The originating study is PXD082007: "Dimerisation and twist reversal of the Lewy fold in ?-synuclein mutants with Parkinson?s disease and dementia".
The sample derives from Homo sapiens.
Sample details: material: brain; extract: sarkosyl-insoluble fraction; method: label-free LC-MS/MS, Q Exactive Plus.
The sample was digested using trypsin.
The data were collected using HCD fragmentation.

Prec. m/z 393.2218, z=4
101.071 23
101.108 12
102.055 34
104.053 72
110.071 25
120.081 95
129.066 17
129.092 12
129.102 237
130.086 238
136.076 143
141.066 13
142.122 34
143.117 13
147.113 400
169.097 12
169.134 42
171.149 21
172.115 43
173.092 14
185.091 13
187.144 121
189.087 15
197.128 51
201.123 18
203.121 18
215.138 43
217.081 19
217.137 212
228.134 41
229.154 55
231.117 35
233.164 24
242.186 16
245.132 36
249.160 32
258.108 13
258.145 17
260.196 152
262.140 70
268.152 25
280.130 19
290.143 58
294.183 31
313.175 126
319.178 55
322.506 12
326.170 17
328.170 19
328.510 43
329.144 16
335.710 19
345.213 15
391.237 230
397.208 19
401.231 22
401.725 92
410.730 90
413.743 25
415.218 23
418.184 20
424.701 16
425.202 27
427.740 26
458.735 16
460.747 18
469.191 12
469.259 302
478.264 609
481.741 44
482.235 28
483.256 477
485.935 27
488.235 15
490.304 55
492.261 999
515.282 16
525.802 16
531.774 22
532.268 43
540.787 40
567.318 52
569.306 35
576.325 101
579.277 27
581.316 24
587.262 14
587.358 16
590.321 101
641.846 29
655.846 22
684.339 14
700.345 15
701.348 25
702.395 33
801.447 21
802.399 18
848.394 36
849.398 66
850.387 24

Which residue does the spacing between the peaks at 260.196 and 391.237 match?
The step is 131.041; methionine (M) has residue mass 131.040 and matches it.

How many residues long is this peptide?
The peptide is 13 residues long.

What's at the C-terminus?
Lysine, written K.

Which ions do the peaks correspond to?
101.108,imm K
102.055,a_1
104.053,imm M
110.071,imm H
129.102,y_1-H2O
130.086,y_1-NH3
136.076,imm Y
147.113,y_1
169.134,int PV-CO
197.128,int PV
203.121,int VM-CO
217.137,int MI-CO
231.117,int VM
242.186,y_2-H2O
245.132,int MI
260.196,y_2
294.183,y_5++
328.170,int PVM
328.510,b_8+++
391.237,y_3
401.725,b_7-H2O++
410.730,b_7++
483.256,b_8-H2O++
490.304,y_4
492.261,b_8++
540.787,b_9++
581.316,b_10-H2O++
587.358,y_5
590.321,b_10++
655.846,b_11++

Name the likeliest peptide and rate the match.
EHARRIGYPVMIK
Estimated confidence: 99%